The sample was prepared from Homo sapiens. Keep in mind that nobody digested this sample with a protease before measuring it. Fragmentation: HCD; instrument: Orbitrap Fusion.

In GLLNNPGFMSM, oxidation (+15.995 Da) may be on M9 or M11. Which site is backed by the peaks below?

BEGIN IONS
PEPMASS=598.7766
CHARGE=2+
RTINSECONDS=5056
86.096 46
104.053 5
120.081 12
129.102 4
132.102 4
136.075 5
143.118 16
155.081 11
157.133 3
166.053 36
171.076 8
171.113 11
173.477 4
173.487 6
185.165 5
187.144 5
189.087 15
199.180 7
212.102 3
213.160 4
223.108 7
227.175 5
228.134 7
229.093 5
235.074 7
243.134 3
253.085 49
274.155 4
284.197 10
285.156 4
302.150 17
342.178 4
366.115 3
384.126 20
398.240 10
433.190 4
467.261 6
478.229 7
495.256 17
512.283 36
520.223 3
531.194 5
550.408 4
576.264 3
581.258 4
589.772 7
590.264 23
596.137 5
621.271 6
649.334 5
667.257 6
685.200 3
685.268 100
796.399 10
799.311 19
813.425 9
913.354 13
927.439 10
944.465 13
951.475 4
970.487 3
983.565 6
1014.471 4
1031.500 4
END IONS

The fragment evidence, y1 at 166.053, y2 at 253.085 and b9 at 944.465, agrees with M11 but not with M9. The site of modification is M11; the peptide is GLLNNPGFMSM[Oxidation].

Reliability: confident, 99%
Annotated peaks: 86.096 [imm. L/I], 104.053 [imm. M], 120.081 [imm. F], 143.118 [a2], 155.081 [int(PG)], 166.053 [y1], 171.113 [b2], 189.087 [y2-CH4SO], 199.180 [int(LL-CO)], 212.102 [int(NP)], 227.175 [int(LL)], 228.134 [int(LN)], 229.093 [int(NN)], 235.074 [y2-H2O], 253.085 [y2], 284.197 [b3], 302.150 [int(PGF)], 342.178 [int(LNN)], 366.115 [y3-H2O], 384.126 [y3], 398.240 [b4], 433.190 [int(PGFM)], 495.256 [b5-NH3], 512.283 [b5], 520.223 [int(PGFMS)], 531.194 [y4], 589.772 [precursor-H2O²⁺], 590.264 [precursor-NH3²⁺], 621.271 [y6-CH4SO], 649.334 [b7-NH3], 667.257 [y6-H2O], 685.268 [y6], 796.399 [b8-NH3], 799.311 [y7], 813.425 [b8], 913.354 [y8], 927.439 [b9-NH3], 944.465 [b9], 1014.471 [b10-NH3], 1031.500 [b10]